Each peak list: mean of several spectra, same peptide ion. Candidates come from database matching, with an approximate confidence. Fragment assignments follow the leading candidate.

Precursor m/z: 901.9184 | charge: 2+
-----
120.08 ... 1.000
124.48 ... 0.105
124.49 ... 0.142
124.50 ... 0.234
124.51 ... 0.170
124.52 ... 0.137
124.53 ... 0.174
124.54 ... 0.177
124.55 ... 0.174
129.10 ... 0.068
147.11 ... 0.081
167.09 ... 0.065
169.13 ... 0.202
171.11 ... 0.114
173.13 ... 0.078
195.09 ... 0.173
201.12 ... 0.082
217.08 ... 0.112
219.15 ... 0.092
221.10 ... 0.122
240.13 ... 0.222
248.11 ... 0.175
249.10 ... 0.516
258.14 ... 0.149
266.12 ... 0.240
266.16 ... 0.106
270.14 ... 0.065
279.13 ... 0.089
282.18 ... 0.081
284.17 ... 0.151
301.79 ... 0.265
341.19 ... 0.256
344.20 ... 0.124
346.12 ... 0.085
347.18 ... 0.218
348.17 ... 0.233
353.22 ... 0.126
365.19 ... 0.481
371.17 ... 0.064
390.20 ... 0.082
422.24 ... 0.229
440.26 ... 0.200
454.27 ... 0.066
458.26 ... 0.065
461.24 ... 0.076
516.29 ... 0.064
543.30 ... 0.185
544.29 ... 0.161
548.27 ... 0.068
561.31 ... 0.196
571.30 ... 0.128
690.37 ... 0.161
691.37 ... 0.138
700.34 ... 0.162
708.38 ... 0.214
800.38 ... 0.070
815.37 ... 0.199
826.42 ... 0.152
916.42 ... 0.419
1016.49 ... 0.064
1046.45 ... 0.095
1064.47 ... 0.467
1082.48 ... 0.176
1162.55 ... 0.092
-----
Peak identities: y1 +K 147.11, y2 +H 284.17, y3 +G 341.19, y4 +V 440.26, y5 +M 571.30, y6 +E 700.34, y7 +D 815.37, b2 +QH 266.12, b3 +V 365.19, b5 +PV 561.31, b6 +F 708.38, y1-18 129.10, y2-18 266.16, b2-18 248.11, b2-17 249.10, b3-18 347.18, b3-17 348.17, b5-18 543.30, b5-17 544.29, b6-18 690.37, int. GH-28 167.09, int. GH 195.09, int. PVF 344.20, Imm-F 120.08, b6-18 iso1 691.37
Sequence: QHVPVFVT(ph)DEMVGHK
ID confidence: 99%
Modifications: phosphorylation on T8
Formula: C77H120N21O25PS
Intensity explained: 51%
Backbone bonds with an ion: 11 of 14
From protein: Small ribosomal subunit protein uS19 (rpsS, P0A7U3)
Location: 56-70
Species: Escherichia coli
Order not fixed by the main ion series: Q1-H2, P4-V5, V7-T8

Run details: Taxon: Escherichia coli. The fragmentation method was HCD.